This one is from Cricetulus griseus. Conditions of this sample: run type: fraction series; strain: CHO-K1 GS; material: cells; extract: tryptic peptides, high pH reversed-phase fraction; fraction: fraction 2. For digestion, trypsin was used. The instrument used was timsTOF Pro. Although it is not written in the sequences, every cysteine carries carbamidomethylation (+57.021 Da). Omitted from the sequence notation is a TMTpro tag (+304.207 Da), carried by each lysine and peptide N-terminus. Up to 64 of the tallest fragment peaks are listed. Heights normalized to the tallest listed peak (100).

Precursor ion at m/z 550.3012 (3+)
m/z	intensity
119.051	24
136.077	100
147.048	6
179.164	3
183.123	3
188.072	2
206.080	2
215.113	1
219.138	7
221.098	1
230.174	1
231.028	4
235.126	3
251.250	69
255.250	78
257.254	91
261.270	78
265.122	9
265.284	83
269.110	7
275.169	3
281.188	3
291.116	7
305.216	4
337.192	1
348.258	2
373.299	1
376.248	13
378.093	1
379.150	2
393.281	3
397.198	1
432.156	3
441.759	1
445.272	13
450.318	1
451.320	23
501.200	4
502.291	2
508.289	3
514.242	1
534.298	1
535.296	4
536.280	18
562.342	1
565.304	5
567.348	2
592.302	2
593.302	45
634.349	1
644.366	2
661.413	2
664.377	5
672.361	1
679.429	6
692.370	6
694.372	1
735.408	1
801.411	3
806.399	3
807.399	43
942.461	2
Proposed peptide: ACGVDYEVK
Probability: 0.99
Modified residues: only the fixed ones
Molecular formula: C60[13C]14H119N13[15N]4O22S
Monoisotopic mass: 1647.8787 Da
Cleavages seen: 7 of 8
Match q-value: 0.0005
Ion assignments:
immonium Y 136.077
b3 593.302
b5 807.399
y1 451.320
b2 536.280
b1 376.248
b4 692.370
y3 679.429
a4 664.377
a3 565.304
whole tag 305.216
a2 508.289
int CGVD 432.156
a1 348.258
y3-H2O 661.413